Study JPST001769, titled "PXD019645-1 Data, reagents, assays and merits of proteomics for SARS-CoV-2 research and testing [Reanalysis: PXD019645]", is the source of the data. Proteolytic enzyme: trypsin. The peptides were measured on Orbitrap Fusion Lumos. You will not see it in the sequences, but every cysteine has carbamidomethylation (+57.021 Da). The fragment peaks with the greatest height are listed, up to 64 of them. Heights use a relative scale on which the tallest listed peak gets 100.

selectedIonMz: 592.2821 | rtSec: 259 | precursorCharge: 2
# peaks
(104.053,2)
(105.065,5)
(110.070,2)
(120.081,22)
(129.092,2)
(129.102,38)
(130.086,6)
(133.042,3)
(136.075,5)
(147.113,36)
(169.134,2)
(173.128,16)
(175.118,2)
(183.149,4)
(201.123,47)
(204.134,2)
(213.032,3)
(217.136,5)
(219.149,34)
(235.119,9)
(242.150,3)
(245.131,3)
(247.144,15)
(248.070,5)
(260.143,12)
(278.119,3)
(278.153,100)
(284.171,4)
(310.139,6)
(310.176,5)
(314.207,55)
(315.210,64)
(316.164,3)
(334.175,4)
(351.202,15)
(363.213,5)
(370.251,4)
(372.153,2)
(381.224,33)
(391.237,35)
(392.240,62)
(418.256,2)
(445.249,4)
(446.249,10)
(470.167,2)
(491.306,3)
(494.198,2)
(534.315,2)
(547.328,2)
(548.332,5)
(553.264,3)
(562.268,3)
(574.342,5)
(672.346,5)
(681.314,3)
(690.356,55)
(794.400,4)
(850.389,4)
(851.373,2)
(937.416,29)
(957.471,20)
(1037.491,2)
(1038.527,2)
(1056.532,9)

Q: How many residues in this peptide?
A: A total of 10 residues.

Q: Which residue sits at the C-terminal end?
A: Lysine, K.

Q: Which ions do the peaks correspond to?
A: Imm-H (110.070) | Imm-F (120.081) | y1-H2O+ (129.102) | y1-NH3+ (130.086) | Imm-C(cam) (133.042) | y1+ (147.113) | a2+ (219.149) | b2+ (247.144) | y2+ (284.171) | PPD internal (310.139) | b3-H2O+ (316.164) | b3+ (334.175) | y3-H2O+ (363.213) | y3+ (381.224) | CPPD internal (470.167) | y6-H2O+ (672.346) | y6+ (690.356) | y7+ (850.389) | y8+ (937.416)

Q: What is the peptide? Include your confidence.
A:
1. FVSCPPDPHK - 99%

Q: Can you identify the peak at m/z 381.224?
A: What appears at m/z 381.224 is y3+, namely the last 3 residues (PHK), charge 1+.